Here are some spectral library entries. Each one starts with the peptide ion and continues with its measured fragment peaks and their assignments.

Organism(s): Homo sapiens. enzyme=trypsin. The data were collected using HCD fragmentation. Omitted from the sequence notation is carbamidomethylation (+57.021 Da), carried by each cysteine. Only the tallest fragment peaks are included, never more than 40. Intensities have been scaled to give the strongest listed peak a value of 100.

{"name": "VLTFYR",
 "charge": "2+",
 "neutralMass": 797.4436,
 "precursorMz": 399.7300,
 "mz": [120.083,129.104,130.088,136.077,143.120,147.115,158.095,171.115,175.121,183.115,185.167,199.076,201.126,213.163,221.131,226.158,229.121,233.168,244.169,249.126,254.153,260.201,283.147,311.143,321.160,338.188,407.272,422.177,440.187,444.288,485.257,539.339,542.278,569.278,570.338,586.307,596.291,628.410,681.378,699.389],
 "int": [16,15,7,14,37,13,7,12,24,6,69,6,29,11,9,6,10,6,26,9,7,16,14,12,17,13,6,4,6,7,19,7,10,3,20,100,18,25,26,23],
 "annotation": ["imm F","","","imm Y","","","y1-NH3","","y1","","a2","","","b2","internal TF-CO","","","","","internal TF","","","internal FY-CO","internal FY","y2-NH3","y2","","","","","y3","","","y4-NH3","","y4","","","y5-H2O","y5"]}
ID confidence: 0.99

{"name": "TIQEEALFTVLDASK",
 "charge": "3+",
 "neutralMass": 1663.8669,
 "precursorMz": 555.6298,
 "mz": [101.071,103.054,120.081,129.102,130.065,130.086,132.102,147.113,159.092,173.128,176.107,187.144,201.087,201.123,215.139,221.129,234.145,241.081,249.124,258.109,305.181,330.129,370.124,420.209,440.179,441.160,526.251,533.293,601.280,632.361,654.312,672.319,707.862,715.404,716.867,733.410,767.398,785.399,862.463,880.472],
 "int": [11,6,100,11,7,6,7,14,6,20,7,75,7,10,14,7,16,10,6,12,25,6,11,25,8,10,6,58,7,31,17,19,6,6,7,50,6,6,11,17],
 "annotation": ["imm Q","","imm F","y1-H2O","","y1-NH3","","y1","","internal TV-CO","","a2","internal EA","internal TV","b2","internal FT-CO","y2","","internal FT","internal QE","y3","internal EEA","","y4","","","","y5","b5","y6","b6-H2O","b6","","y7-H2O","y13-H2O++","y7","b7-H2O","b7","y8-H2O","y8"]}
ID confidence: 0.99

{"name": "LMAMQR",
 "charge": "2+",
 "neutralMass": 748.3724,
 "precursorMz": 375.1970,
 "mz": [110.072,116.072,124.113,129.104,130.087,136.077,147.114,158.093,161.094,169.135,175.121,203.086,217.139,245.135,269.127,270.977,272.978,284.012,286.013,286.153,287.010,289.007,303.180,305.019,308.176,310.179,329.023,333.192,356.074,357.071,357.966,358.072,359.070,405.900,434.224,462.272,488.233,505.260,619.274,636.302],
 "int": [2,2,4,4,4,1,2,2,2,58,11,2,35,6,1,2,4,7,6,5,16,9,4,2,2,2,1,1,6,18,4,18,25,1,11,7,4,100,2,40],
 "annotation": ["","","","","","","","y1-NH3","","","y1","internal MA","a2","b2","","","","","","y2-NH3","","","y2","","","","","","","","","","","","y3","","y4-NH3","y4","y5-NH3","y5"]}
ID confidence: 0.99